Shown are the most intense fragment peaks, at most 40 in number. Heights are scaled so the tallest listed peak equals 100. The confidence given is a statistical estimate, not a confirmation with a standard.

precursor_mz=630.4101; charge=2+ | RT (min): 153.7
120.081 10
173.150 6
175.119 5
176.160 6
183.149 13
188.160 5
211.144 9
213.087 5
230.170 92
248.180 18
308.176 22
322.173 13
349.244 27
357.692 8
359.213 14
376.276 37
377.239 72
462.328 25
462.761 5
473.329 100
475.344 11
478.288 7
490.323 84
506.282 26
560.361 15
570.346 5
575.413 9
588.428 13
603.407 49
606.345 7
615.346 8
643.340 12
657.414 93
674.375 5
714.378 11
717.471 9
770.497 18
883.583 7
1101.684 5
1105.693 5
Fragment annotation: {"y1": 376.276, "y2": 473.329, "y3": 560.361, "y4": 657.414, "y5": 770.497, "y6": 883.583, "b1": 377.239, "b2": 490.323, "b3": 603.407, "a1": 349.244, "a2": 462.328, "a3": 575.413, "IP-CO internal": 183.149, "IP internal": 211.144, "imm F": 120.081, "cleaved tag": 230.170}
Call: [TMT6plex]-FIIPSPK[TMT6plex] (99%)
Matched intensity: 74%
Cleavages seen: 6 of 6
Species: Homo sapiens

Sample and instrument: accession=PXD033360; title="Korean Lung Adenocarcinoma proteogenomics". The sample was taken from Homo sapiens. Sample conditions: material: lung tissue; clinical group: never-smoker lung adenocarcinoma without EGFR or ALK alteration; extract: tryptic peptides, high-pH reversed-phase fraction, global proteome; fraction: 8. The enzyme used for digestion was trypsin. For these measurements the instrument was Q Exactive and fragmentation was done by HCD.